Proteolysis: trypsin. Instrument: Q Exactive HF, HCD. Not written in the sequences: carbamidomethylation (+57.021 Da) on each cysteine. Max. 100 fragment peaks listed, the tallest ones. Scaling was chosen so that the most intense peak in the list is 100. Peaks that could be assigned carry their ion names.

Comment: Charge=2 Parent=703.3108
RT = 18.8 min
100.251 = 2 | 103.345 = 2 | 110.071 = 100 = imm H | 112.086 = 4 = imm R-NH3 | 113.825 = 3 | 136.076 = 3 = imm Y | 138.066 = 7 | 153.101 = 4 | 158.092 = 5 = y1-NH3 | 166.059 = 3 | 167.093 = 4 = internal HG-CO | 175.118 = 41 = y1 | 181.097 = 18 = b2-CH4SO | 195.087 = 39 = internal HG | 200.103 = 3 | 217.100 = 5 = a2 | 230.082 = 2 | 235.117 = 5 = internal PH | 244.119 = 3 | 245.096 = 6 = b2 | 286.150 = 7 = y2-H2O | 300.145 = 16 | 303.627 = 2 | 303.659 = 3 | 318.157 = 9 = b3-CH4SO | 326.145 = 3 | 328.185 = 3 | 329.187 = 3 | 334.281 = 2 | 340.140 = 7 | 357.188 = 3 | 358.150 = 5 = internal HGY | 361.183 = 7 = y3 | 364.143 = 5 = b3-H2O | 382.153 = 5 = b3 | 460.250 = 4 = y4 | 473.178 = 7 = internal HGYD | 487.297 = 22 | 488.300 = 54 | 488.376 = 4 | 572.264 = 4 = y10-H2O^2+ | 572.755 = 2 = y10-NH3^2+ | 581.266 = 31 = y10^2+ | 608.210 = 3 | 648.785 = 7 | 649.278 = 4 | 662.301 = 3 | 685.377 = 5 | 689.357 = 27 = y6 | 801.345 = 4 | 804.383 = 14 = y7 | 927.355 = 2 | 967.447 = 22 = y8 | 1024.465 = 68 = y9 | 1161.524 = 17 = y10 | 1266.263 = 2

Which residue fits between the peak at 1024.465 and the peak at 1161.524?
Measured gap 137.059 versus residue mass 137.059: a match to histidine (H).

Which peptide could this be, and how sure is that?
M[Oxidation]PHGYDTQVGER 99%